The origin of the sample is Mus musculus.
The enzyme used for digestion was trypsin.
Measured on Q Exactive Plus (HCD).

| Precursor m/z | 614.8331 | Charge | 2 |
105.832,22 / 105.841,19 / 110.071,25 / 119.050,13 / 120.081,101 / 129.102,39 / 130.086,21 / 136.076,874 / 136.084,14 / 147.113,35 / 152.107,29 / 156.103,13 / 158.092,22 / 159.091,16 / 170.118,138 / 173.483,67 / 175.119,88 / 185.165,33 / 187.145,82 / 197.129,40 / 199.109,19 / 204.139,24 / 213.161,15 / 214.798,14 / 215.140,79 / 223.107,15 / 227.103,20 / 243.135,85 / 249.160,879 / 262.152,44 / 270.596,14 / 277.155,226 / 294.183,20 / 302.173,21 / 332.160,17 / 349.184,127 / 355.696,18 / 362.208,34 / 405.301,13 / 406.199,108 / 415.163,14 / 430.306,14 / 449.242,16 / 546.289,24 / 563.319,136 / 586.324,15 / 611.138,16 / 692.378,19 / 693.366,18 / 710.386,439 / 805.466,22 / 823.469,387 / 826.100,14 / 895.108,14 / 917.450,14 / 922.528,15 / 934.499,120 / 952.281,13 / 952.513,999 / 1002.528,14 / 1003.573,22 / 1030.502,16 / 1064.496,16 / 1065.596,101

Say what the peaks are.
175.119: y1 | 262.152: y2 | 349.184: y3 | 563.319: y4 | 710.386: y5 | 355.696: y5 2+ | 823.469: y6 | 952.513: y7 | 1065.596: y8 | 277.155: b2 | 406.199: b3 | 158.092: y1-NH3 | 332.160: y3-NH3 | 546.289: y4-NH3 | 692.378: y5-H2O | 934.499: y7-H2O | 249.160: a2 | 215.140: int IE-CO | 243.135: int IE | 302.173: int K[hydroxyisobutyryl]S | 362.208: int FK[hydroxyisobutyryl] | 449.242: int FK[hydroxyisobutyryl]S | 120.081: F immonium | 136.076: Y immonium

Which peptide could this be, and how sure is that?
{"YIEIFK[hydroxyisobutyryl]SSR": "90%"}

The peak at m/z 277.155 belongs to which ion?
m/z 277.155 = b2; the first 2 residues (YI), charge 1+.

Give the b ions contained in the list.
b2 and b3.